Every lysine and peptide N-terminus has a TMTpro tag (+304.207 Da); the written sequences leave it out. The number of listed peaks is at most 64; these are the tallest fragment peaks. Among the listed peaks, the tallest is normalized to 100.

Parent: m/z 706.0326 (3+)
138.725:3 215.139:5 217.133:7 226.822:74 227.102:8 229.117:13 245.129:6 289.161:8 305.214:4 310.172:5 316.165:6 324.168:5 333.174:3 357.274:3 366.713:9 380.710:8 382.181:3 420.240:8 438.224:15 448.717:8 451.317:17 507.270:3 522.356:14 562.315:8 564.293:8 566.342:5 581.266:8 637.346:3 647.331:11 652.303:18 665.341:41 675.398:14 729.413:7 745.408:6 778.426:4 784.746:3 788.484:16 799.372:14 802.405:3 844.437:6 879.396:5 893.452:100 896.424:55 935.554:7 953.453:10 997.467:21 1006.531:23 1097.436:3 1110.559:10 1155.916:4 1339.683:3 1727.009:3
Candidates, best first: {"DSGTIDIITPFAYENR": 0.99}
Monoisotopic mass: 2115.0809 Da; Mass error: -2.3 ppm; Matched intensity: 60%; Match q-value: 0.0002; Protein: Flagellar P-ring protein (flgI, Q6MQD7); Protein positions: 211-226; Protein's organism: Bdellovibrio bacteriovorus; Measured neutral mass: 2115.076 Da
Peaks accounted for:
893.45,b6
896.42,y7
665.34,b4
1006.53,b7
997.47,y8
652.30,y5
799.37,y6
229.12,internal ID
647.33,b4-H2O
1110.56,y9
581.27,y4
420.24,b1
448.72,y7 2+
289.16,y2
564.29,b3
217.13,internal PF-CO
245.13,internal PF
316.17,internal PFA
215.14,internal TI
879.40,y7-NH3
778.43,b5
305.21,tag ion
637.35,a4
507.27,b2
Probably mixed in: EQIIFPEIDYDK, charge 3, m/z 706.72; its peaks: y1 451.32, b2 562.32, y2 566.34, b3 675.40, y3 729.41, b4 788.48, y4 844.44, b5 935.55

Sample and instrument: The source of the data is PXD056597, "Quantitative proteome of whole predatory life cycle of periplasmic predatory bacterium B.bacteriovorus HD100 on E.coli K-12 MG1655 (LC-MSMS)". The sample originates from Bdellovibrio bacteriovorus HD100. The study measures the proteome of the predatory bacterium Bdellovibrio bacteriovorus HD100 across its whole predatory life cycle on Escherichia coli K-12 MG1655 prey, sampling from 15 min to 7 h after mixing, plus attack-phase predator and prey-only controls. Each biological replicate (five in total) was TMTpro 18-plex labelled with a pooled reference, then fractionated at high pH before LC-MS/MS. Experimental condition: strain: HD100 and K-12 MG1655; material: cell pellet; genotype: wild type; medium: Ca/HEPES buffer. Cleavage enzyme: trypsin. MS used: Orbitrap Fusion Lumos.